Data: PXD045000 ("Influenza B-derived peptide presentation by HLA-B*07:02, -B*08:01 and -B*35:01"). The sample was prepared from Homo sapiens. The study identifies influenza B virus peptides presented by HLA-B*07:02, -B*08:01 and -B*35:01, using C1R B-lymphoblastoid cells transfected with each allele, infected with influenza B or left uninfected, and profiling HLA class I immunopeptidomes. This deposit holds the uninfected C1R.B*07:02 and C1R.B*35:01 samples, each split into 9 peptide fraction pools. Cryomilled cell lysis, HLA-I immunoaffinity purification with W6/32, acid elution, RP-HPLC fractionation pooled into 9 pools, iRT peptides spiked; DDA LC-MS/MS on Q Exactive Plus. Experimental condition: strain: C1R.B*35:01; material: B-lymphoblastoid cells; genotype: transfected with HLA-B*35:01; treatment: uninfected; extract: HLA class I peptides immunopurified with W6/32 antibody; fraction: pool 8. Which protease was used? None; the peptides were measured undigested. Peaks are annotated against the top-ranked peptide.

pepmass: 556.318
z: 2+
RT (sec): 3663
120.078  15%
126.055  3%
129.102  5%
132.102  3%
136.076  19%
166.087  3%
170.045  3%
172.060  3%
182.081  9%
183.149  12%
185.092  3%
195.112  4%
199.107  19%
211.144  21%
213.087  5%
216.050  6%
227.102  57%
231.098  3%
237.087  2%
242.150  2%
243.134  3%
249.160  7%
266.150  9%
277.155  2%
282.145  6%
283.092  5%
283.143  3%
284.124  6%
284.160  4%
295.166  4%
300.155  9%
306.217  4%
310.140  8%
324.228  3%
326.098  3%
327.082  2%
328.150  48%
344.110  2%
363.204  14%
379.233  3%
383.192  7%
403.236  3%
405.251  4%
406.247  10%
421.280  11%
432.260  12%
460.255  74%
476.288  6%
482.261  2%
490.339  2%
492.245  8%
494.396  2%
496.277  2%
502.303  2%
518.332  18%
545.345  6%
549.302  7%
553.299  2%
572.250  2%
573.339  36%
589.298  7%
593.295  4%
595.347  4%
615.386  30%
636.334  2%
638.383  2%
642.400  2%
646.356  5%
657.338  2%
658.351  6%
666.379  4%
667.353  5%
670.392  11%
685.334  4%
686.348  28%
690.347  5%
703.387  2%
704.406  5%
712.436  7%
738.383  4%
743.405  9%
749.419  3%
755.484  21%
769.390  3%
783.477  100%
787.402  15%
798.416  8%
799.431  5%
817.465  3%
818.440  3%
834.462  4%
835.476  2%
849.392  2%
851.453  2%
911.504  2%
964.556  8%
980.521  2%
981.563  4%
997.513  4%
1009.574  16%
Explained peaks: 132.102 is y1 +L | 295.166 is y2 +Y | 636.334 is y5 +IMP | 749.419 is y6 +L | 195.112 is b2 +PP | 266.150 is b3 +A | 363.204 is b4 +P | 476.288 is b5 +L | 817.465 is b8 +IMP | 980.521 is b9 +Y | 277.155 is y2-H2O | 136.076 is imm(Y)
Candidates, best first:
1. PPAPLIMPYL [0.90]
Mods: none
Calculated mass: 1110.6147 Da
Intensity explained: 8%
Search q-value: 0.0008
Species: Homo sapiens
Order not fixed by the main ion series: I6-P8